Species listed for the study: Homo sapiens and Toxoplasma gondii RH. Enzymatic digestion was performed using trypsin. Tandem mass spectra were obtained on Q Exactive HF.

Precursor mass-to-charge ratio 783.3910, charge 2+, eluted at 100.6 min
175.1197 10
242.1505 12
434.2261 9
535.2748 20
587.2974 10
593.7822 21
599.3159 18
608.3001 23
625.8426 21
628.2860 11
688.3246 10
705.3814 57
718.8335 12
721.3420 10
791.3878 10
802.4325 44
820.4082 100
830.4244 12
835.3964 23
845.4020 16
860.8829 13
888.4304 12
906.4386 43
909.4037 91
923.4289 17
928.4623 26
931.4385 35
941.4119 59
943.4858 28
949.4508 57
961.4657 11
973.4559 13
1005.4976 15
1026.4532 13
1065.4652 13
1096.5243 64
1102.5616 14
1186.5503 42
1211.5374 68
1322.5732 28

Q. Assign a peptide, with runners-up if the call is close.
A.
  LLQDFEN(deam)GLTDTAK [99%]

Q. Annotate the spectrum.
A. 434.2261 [y(4)]; 535.2748 [y(5)]; 705.3814 [y(7)]; 820.4082 [y(8)]; 949.4508 [y(9)]; 1096.5243 [y(10)]; 1211.5374 [y(11)]; 931.4385 [y(9)-H2O]; 1322.5732 [y(12)-NH3]; 599.3159 [b(5)-H2O]; 242.1505 [internal LQ]

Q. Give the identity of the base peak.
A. That's y(8) at m/z 820.4082, in other words the last 8 residues (NGLTDTAK), charge 1+.

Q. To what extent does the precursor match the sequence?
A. The m/z should be 783.3883 in theory, so the error is +3.4 ppm.